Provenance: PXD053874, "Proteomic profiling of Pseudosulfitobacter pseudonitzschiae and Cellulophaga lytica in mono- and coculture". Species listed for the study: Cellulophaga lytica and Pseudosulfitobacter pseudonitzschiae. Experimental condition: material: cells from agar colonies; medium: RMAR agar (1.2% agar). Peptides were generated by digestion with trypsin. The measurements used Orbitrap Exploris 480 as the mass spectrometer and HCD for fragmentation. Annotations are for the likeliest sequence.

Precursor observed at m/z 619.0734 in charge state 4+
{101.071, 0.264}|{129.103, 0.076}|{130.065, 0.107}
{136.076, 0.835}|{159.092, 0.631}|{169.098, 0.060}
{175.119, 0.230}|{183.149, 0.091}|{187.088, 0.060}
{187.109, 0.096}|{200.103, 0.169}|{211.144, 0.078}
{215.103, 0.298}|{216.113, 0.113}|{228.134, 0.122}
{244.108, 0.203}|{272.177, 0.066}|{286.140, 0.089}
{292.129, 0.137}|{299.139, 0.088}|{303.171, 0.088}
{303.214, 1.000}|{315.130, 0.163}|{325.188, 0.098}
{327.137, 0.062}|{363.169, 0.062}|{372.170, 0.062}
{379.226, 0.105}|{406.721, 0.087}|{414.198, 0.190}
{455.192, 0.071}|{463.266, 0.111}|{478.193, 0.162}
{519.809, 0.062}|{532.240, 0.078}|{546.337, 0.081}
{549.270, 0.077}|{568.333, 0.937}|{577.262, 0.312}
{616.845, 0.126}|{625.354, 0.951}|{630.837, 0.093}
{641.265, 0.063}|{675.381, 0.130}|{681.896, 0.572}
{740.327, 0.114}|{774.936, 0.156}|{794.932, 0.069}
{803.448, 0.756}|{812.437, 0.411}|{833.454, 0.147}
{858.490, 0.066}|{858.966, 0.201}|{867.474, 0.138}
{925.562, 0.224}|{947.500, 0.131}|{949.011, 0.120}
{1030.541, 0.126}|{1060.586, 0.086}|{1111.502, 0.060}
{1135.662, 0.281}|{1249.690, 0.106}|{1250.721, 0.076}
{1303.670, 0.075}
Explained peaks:
m/z 175.119: y1
m/z 303.214: y2
m/z 546.337: y4
m/z 675.381: y5
m/z 812.437: y6
m/z 406.721: y6++
m/z 463.266: y7++
m/z 519.809: y8++
m/z 1135.662: y9
m/z 568.333: y9++
m/z 379.226: y9+++
m/z 1249.690: y10
m/z 625.354: y10++
m/z 681.896: y11++
m/z 774.936: y12++
m/z 803.448: y13++
m/z 867.474: y14++
m/z 949.011: y15++
m/z 1030.541: y16++
m/z 215.103: b2
m/z 286.140: b3
m/z 414.198: b4
m/z 577.262: b5
m/z 740.327: b6
m/z 616.845: y10-NH3++
m/z 794.932: y13-NH3++
m/z 858.966: y14-NH3++
m/z 187.109: a2
m/z 549.270: a5
m/z 183.149: int(PI-CO)
m/z 200.103: int(AQ)
m/z 211.144: int(PI)
m/z 216.113: int(GW-CO)
m/z 228.134: int(IN)
m/z 244.108: int(GW)
m/z 292.129: int(QY)
m/z 299.139: int(YY-CO)
m/z 315.130: int(DAQ)
m/z 325.188: int(INP)
m/z 327.137: int(YY)
m/z 363.169: int(AQY)
m/z 372.170: int(QGW)
m/z 455.192: int(QYY)
m/z 478.193: int(DAQY)
m/z 101.071: imm Q
m/z 136.076: imm Y
m/z 159.092: imm W
Proposed sequence: VDAQYYQGWINPIIHEKDKR (confidence 99%)
PTMs: none
Theoretical neutral mass: 2472.2550 Da
Cleavages seen: 17 of 19
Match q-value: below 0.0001
Neutral mass: 2472.264 Da